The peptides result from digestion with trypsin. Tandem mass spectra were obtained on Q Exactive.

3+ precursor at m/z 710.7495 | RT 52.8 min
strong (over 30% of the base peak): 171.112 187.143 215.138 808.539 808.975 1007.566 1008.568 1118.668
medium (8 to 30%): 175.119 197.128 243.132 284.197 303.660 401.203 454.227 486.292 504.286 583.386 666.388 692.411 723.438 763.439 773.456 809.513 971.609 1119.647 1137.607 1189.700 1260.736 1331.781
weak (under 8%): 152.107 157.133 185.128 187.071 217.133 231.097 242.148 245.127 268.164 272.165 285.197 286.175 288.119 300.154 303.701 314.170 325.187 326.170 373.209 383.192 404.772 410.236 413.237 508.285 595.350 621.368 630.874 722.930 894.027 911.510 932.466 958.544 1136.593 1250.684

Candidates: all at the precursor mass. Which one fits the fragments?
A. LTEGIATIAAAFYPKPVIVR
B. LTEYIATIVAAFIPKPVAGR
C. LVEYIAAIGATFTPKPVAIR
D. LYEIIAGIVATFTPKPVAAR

A. Count the b and y ions that match: 19 for A, 4 for B, 1 for C and 1 for D.

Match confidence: secure, 99%
Identified fragments:
| m/z | ion |
|---|---|
| 157.13 | internal IA-CO |
| 171.11 | internal GI |
| 175.12 | y1 |
| 185.13 | internal IA |
| 187.07 | internal EG |
| 187.14 | a2 |
| 197.13 | b2-H2O |
| 215.14 | b2 |
| 231.10 | internal TE |
| 242.15 | internal GIA |
| 268.16 | internal IAT-H2O |
| 286.18 | internal IAT |
| 288.12 | internal TEG |
| 300.15 | internal EGI |
| 326.17 | b3-H2O |
| 373.21 | a4 |
| 383.19 | b4-H2O |
| 401.20 | b4 |
| 404.77 | y7++ |
| 583.39 | y5 |
| 595.35 | y10++ |
| 630.87 | y11++ |
| 666.39 | y12++ |
| 722.93 | y13++ |
| 723.44 | y13++ iso1 |
| 773.46 | y14++ |
| 808.54 | y7 |
| 808.98 | y15++ |
| 894.03 | y17++ |
| 958.54 | y18++ |
| 971.61 | y8 |
| 1118.67 | y9 |
| 1189.70 | y10 |
| 1260.74 | y11 |
| 1331.78 | y12 |